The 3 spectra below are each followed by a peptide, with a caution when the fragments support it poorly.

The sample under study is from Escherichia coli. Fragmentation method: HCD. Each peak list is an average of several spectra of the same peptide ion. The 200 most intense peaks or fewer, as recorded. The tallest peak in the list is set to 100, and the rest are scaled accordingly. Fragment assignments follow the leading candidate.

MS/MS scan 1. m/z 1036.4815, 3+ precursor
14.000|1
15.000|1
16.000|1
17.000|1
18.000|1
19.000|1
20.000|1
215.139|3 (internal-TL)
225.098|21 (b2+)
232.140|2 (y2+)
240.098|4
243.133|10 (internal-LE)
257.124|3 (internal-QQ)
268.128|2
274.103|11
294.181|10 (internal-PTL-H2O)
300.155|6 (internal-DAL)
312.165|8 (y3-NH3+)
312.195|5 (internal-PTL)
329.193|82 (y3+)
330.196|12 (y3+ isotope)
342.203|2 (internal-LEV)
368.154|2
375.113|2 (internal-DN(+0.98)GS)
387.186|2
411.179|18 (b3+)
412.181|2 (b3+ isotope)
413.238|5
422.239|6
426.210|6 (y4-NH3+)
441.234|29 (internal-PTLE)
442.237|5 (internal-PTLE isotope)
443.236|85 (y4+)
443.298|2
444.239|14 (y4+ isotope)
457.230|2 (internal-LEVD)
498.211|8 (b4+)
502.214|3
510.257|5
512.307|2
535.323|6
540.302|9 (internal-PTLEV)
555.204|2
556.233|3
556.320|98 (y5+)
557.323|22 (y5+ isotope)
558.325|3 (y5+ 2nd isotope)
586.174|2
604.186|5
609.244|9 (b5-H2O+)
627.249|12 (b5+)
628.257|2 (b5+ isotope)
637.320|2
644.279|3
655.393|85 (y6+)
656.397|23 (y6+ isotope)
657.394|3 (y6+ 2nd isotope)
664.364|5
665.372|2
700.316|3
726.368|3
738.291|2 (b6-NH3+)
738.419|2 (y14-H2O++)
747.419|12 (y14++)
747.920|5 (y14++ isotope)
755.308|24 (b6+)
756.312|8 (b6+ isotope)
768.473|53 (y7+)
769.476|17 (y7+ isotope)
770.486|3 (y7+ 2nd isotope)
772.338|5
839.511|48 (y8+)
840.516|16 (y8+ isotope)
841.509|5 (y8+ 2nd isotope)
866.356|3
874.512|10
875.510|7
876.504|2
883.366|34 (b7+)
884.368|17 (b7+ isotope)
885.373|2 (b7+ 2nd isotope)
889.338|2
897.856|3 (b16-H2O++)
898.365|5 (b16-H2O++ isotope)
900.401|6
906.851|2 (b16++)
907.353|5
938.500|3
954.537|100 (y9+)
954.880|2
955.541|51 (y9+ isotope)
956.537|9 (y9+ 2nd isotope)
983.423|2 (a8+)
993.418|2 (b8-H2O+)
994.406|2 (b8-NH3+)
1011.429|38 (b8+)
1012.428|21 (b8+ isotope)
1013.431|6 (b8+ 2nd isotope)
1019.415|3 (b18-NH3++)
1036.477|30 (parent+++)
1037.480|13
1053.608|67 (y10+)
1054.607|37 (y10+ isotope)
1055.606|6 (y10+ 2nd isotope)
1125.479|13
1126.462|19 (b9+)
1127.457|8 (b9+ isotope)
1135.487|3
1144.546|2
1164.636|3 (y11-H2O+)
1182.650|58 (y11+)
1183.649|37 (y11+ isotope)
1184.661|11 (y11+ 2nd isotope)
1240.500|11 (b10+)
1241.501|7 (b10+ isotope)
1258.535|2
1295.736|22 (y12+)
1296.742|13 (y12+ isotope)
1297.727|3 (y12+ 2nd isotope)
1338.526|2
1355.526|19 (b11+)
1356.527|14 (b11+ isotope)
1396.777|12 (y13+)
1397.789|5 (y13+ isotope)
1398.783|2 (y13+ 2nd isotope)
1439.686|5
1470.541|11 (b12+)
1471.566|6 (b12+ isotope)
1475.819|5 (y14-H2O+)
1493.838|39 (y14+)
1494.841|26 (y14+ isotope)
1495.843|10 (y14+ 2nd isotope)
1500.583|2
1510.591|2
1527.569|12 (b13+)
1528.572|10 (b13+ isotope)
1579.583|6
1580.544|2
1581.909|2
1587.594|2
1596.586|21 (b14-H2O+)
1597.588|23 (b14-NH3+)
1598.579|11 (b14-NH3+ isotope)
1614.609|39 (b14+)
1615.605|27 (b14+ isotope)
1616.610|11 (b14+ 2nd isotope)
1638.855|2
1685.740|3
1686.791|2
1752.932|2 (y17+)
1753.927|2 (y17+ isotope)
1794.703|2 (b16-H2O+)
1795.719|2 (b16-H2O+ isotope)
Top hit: SHWSEQQQN(+0.98)NDN(+0.98)GSPTLEVDALVLNPGR
Confidence in the match: 55%
Competing matches: SHWSEQQQNN(+0.98)DN(+0.98)GSPTLEVDALVLNPGR, 45%
The doubt is over which residue is modified.

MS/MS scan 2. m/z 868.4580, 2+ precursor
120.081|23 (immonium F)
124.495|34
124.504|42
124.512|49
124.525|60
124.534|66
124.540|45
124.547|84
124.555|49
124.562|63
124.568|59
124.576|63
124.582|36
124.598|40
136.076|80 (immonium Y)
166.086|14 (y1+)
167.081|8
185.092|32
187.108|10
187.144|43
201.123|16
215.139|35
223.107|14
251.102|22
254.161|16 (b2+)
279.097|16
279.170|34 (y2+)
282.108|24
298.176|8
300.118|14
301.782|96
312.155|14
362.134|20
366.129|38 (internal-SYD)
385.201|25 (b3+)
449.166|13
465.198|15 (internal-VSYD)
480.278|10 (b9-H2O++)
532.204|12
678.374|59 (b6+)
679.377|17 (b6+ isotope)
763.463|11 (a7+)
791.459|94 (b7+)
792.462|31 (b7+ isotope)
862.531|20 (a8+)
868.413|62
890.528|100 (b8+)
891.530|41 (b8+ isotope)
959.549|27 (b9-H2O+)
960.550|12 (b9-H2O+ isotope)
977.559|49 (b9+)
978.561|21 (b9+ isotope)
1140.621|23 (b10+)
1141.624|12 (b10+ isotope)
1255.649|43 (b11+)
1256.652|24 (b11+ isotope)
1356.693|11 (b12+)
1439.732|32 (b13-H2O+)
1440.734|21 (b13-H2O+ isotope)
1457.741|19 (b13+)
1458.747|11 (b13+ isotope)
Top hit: RPMPPVIVSYDTTLF
Confidence in the match: 99%
Theoretical neutral mass: 1734.9015 Da
Intensity explained: 45%
Cleavages seen: 11 of 14

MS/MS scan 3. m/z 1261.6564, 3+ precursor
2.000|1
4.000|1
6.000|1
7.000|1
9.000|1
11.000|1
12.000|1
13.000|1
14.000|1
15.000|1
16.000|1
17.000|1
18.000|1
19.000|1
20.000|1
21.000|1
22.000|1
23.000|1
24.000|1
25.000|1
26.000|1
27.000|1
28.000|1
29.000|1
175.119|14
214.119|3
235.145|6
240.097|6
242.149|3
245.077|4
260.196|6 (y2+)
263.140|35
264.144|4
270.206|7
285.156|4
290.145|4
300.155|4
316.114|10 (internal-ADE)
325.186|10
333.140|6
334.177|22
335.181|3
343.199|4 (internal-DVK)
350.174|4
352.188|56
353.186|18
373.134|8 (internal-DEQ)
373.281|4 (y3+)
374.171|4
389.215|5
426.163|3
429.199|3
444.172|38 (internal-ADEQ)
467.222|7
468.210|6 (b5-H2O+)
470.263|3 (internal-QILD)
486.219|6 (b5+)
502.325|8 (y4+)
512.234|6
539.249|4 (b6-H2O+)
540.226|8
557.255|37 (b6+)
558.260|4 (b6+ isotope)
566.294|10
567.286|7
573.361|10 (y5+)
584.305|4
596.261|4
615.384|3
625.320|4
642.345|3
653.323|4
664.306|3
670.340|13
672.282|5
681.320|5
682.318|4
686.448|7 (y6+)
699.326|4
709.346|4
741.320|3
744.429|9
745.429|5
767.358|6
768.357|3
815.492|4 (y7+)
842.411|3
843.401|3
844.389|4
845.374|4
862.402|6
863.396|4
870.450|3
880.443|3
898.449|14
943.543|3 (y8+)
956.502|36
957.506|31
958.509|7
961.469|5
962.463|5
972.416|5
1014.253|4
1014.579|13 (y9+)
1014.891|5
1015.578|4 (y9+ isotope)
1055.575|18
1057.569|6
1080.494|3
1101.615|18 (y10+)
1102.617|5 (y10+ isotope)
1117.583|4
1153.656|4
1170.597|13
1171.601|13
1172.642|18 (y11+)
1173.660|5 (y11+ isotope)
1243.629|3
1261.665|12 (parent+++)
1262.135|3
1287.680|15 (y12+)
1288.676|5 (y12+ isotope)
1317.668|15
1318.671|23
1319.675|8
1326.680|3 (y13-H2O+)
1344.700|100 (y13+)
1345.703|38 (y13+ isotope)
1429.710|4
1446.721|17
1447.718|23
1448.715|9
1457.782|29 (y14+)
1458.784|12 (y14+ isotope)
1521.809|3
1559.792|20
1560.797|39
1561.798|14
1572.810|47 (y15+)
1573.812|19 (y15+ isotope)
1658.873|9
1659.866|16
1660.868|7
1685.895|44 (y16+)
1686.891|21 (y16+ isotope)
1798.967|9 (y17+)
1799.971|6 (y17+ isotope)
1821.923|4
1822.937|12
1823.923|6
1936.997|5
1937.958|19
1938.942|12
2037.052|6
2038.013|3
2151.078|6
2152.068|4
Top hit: SETAPATLKSVNDVKADEQILDIGDASAQELAEILK
Confidence in the match: 85%
Competing matches: SETAPALTKSVNDVKADEQILDIGDASAQELAEILK, 10%
The order of two neighbouring residues is in doubt.
Theoretical neutral mass: 3781.9473 Da
Intensity explained: 41%
Cleavages seen: 18 of 35